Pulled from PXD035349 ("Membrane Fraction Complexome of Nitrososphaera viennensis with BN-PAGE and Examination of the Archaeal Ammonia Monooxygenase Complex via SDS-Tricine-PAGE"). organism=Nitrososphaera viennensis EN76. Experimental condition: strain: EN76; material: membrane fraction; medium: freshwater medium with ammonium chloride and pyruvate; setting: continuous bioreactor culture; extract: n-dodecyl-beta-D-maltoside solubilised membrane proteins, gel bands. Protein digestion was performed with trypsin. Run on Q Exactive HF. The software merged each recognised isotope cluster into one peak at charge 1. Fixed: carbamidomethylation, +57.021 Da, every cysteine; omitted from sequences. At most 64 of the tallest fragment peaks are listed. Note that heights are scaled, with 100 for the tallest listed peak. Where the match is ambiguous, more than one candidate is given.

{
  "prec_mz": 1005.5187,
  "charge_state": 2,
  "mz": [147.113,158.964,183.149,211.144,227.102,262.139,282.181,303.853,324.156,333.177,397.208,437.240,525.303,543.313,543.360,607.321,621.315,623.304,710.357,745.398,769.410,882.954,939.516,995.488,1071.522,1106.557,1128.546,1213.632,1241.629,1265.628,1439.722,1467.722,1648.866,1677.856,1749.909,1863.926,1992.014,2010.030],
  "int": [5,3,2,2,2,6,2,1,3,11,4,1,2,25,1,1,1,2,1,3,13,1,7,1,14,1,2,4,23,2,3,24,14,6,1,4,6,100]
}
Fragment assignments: 147.113 y1; 183.149 internal-LP-CO; 211.144 internal-LP; 227.102 internal-PE; 262.139 y2; 282.181 internal-PIA; 324.156 internal-PEP; 333.177 y3; 397.208 internal-GLPE; 437.240 internal-LPEP; 525.303 y5-H2O; 543.313 y5; 621.315 b12^2+; 623.304 internal-PEPIAD; 745.398 b7; 769.410 y7; 939.516 y9; 1071.522 b10; 1128.546 b11; 1213.632 a12; 1241.629 b12; 1265.628 y12; 1439.722 a14; 1467.722 b14; 1648.866 y16; 1677.856 b16; 1863.926 b18; 2010.030 prec
Assignment: VFDGLGRPNDGLPEPIADK - 0.99
Elemental formula: C89H140N24O29 | Calculated mass: 2009.0218 Da | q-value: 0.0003 | Protein: A-type ATP synthase subunit B (atpB, A0A060HSU8) | Position in protein: 94-112 | Organism: Nitrososphaera viennensis | Measured neutral mass: 2009.023 Da | Order not fixed by the main ion series: V1-D3, G4-R7, P8-D10, P13-E14, P15-I16